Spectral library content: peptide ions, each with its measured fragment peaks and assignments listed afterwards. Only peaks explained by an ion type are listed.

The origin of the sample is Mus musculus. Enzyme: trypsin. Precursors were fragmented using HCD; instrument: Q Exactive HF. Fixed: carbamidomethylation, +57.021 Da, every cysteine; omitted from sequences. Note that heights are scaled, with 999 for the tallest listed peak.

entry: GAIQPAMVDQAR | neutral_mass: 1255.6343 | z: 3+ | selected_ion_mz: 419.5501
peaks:
129.07, 109 b2
158.09, 165 y1-NH3
175.12, 999 y1
242.15, 190 b3
246.16, 66 y2
352.20, 55 b4-H2O
374.21, 248 y3
489.24, 282 y4
588.31, 169 y5
719.35, 153 y6
790.39, 53 y7
Estimated probability: 0.99

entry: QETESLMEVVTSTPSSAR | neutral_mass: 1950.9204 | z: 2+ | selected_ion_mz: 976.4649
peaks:
175.12, 347 y1
201.12, 177 internal SL
213.09, 176 internal ET-H2O
217.08, 194 internal ES
230.11, 327 a2
231.10, 144 internal ET
240.10, 150 b2-H2O
241.08, 186 b2-NH3
258.11, 383 b2
341.14, 73 b3-H2O
342.13, 246 b3-NH3
359.15, 88 b3
470.19, 108 b4-H2O
471.17, 87 b4-NH3
500.24, 85 y5-NH3
517.27, 552 y5
557.22, 153 b5-H2O
558.20, 140 b5-NH3
618.32, 293 y6
670.30, 155 b6-H2O
671.29, 86 b6-NH3
705.35, 446 y7
806.40, 867 y8
905.47, 915 y9
967.45, 240 parent-H2O 2+
967.96, 82 parent-NH3 2+
1004.54, 599 y10
1133.57, 803 y11
1264.62, 999 y12
1377.70, 424 y13
1464.74, 371 y14
1593.77, 162 y15
1694.81, 225 y16
Estimated probability: 0.99

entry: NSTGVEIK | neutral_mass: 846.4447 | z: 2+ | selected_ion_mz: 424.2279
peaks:
129.10, 999 y1-H2O
130.09, 508 y1-NH3
147.11, 656 y1
174.09, 206 a2
202.08, 98 b2
240.13, 93 internal TGV-H2O
258.14, 115 internal TGV
260.20, 334 y2
286.14, 178 internal GVE
371.23, 177 y3-H2O
387.19, 104 internal TGVE
389.24, 78 y3
488.31, 80 y4
545.33, 371 y5
733.41, 114 y7
Estimated probability: 0.99

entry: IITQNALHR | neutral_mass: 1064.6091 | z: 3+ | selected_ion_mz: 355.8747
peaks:
158.09, 131 y1-NH3
175.12, 999 y1
199.18, 683 a2
227.17, 142 b2
295.15, 111 y2-NH3
312.18, 473 y2
361.19, 116 y6-NH3 2+
425.26, 298 y3
496.30, 352 y4
593.31, 159 y5-NH3
610.34, 832 y5
721.37, 154 y6-NH3
738.40, 227 y6
839.44, 176 y7
Estimated probability: 0.99